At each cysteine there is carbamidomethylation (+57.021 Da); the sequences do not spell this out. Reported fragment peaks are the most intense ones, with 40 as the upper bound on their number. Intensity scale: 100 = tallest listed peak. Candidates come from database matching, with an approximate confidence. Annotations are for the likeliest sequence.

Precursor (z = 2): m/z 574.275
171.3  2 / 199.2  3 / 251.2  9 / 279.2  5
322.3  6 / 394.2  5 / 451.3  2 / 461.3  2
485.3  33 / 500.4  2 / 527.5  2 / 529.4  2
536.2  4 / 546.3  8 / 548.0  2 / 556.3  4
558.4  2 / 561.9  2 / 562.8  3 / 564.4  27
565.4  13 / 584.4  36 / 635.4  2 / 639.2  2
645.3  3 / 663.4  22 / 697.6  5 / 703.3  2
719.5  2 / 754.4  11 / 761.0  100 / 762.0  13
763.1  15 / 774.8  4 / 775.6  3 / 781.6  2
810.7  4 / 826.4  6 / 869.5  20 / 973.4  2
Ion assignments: 251.2 a2; 279.2 b2; 322.3 y2; 394.2 b3; 451.3 b4; 485.3 y3; 536.2 a5; 546.3 b5-H2O; 564.4 b5; 584.4 y4; 645.3 b6-H2O; 663.4 b6; 754.4 y6; 826.4 b7; 869.5 y7; 973.4 b8
Rank 1: DYDGLVYFR (confidence 99%)
Modifications: none
Chemical formula: C54H74N12O16
Calculated mass: 1146.5346 Da
Observed mass: 1146.535 Da
Residues whose order the peaks leave open: D1-Y2

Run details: The sample is from Magallana gigas. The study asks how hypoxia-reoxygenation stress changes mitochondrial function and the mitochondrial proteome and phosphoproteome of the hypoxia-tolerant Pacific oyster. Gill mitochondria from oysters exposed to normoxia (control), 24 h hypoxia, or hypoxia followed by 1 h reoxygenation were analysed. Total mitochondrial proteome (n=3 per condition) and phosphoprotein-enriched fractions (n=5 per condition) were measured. Sample details: material: gill mitochondria; extract: phosphoprotein-enriched mitochondrial proteins. Digestion protease: trypsin. Fragment m/z values are accurate only to about 0.5.